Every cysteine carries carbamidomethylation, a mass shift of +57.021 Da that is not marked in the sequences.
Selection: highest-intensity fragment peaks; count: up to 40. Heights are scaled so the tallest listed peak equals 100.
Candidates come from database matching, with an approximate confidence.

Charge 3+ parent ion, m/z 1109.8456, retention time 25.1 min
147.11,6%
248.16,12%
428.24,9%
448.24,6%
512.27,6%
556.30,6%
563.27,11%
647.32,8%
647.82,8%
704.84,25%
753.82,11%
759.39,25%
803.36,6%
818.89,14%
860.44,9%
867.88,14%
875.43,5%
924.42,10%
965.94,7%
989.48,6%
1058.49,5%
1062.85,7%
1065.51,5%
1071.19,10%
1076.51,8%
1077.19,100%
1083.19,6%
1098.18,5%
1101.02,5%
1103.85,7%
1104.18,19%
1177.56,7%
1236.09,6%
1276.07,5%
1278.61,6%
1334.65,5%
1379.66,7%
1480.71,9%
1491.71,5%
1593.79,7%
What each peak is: y1 (147.11), y2 (248.16), b3 (428.24), b7²⁺ (448.24), b8²⁺ (512.27), b4 (556.30), y5 (563.27), b11-H3PO4²⁺ (647.32), b11-H3PO4²⁺ 13C (647.82), b12-H3PO4²⁺ (704.84), b12²⁺ (753.82), y7 (759.39), b13²⁺ (803.36), b14-H3PO4²⁺ (818.89), y8 (860.44), b14²⁺ (867.88), b15-H3PO4²⁺ (875.43), b15²⁺ (924.42), b16-H2O²⁺ (965.94), y9 (989.48), y10 (1076.51), precursor-H3PO4³⁺ (1077.19), precursor-H2O³⁺ (1103.85), precursor-NH3³⁺ (1104.18), y11 (1177.56), b22-H3PO4²⁺ (1236.09), b22-H2O²⁺ (1276.07), y12 (1278.61), y13 (1379.66), y14 (1480.71), b27-H3PO4²⁺ (1491.71), y15 (1593.79)
Possible peptides:
1) RRDQPLEQSNS[Phospho]DVEITTTTSETPVGEETK	55%
2) RRDQPLEQS[Phospho]NSDVEITTTTSETPVGEETK	40%
Same sequence; the site is what is uncertain.
Source protein: Histone-lysine N-methyltransferase SETD5 (SETD5, Q9C0A6) | Precursor neutral mass: 3326.515 Da

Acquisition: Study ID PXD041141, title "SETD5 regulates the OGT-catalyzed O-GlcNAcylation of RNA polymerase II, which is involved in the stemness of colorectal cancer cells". Derived from Homo sapiens. Sample details: strain: HEK293T; material: cells, anti-FLAG immunoprecipitate (SETD5 gel band); genotype: Flag-SETD5 and OGT overexpression; treatment: Thiamet-G (OGA inhibitor); extract: anti-FLAG immunoprecipitation, in-gel tryptic digest. Protein digestion was performed with trypsin. MS2 spectra: HCD, acquired on Orbitrap Fusion Lumos.